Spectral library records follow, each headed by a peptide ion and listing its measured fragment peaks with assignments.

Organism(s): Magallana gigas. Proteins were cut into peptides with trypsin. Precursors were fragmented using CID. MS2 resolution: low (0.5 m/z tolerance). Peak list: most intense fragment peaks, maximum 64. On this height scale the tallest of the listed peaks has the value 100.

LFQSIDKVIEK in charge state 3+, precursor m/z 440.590
147.15	1	?
233.21	17	a2
261.12	10	b2
276.05	1	?
308.81	2	?
312.27	1	?
353.95	1	?
366.33	2	?
389.34	3	?
416.65	1	?
418.79	1	?
422.25	2	?
423.28	3	?
428.47	2	?
429.54	1	?
431.67	6	?
452.40	1	?
466.37	11	y8 2+ or b8 2+
467.14	1	?
493.35	2	?
499.42	1	?
512.69	3	?
513.58	1	?
521.70	67	?
522.50	6	?
530.48	100	y9 2+
534.32	1	?
550.16	1	?
586.48	3	?
603.99	72	y10 2+
609.19	1	?
709.60	2	?
731.57	1	?
Reliability: very strong, 99%

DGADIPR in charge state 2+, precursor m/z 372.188
129.13	5	?
147.05	8	?
158.18	5	?
173.07	13	b2
175.13	9	y1
199.08	5	?
216.30	4	?
226.11	11	b3-H2O
240.24	5	?
244.11	29	b3
251.10	4	?
254.15	4	y2-H2O
258.40	5	?
265.94	6	?
272.19	51	y2
280.76	6	?
286.31	6	?
292.18	7	?
308.25	5	?
309.23	5	?
311.33	10	?
312.18	16	?
312.99	5	?
318.14	4	?
322.53	5	?
326.23	11	?
327.36	7	?
328.25	9	?
329.25	6	?
330.86	5	?
335.37	11	?
336.29	6	?
337.27	5	?
338.51	5	?
339.44	6	?
341.28	9	?
342.32	5	?
343.28	5	?
344.21	5	?
349.32	4	?
350.28	17	?
353.50	35	?
354.30	100	?
355.26	25	?
356.16	33	?
357.24	5	?
358.38	5	?
359.21	15	b4
360.16	9	?
361.09	5	?
362.98	92	parent-H2O 2+
364.08	8	?
365.53	18	?
385.36	24	y3
423.85	5	?
435.48	7	?
451.30	4	?
454.28	17	b5-H2O
461.87	14	?
472.21	11	b5
483.64	4	?
500.33	82	y4
571.50	21	?
644.43	5	?
Reliability: strong, 95%

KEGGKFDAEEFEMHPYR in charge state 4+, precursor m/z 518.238
269.11	10	?
345.93	11	?
352.39	34	y5 2+
372.58	4	?
373.34	10	?
381.65	7	?
407.90	4	?
417.49	4	?
424.85	22	?
435.36	49	y3
436.35	8	y3 13C
445.58	4	?
483.19	16	?
485.59	5	?
490.57	17	y7 2+
494.46	5	?
495.80	5	?
499.55	4	?
500.41	11	b5
502.53	4	?
504.98	11	?
506.06	7	?
508.93	46	?
509.68	38	?
510.44	18	?
532.06	5	?
536.91	6	?
540.53	10	?
546.26	18	?
547.10	5	?
555.03	12	y8 2+
559.67	9	?
561.84	4	?
572.52	13	y4
579.49	8	?
582.41	4	?
589.47	5	?
593.40	11	?
597.57	4	?
599.39	4	?
602.71	5	?
603.68	6	?
605.31	34	y15 3+
610.38	5	?
611.47	4	?
619.34	12	y9 2+
636.64	46	?
637.59	8	?
642.32	66	?
648.33	100	y16 3+
654.80	24	y10 2+
655.60	15	?
662.91	4	?
666.57	10	?
667.60	4	?
676.05	14	?
681.15	11	?
684.73	63	b12 2+
689.82	4	?
703.53	5	?
712.68	11	y11 2+
741.64	8	?
750.15	9	b13 2+
786.07	8	y12 2+
Reliability: very strong, 99%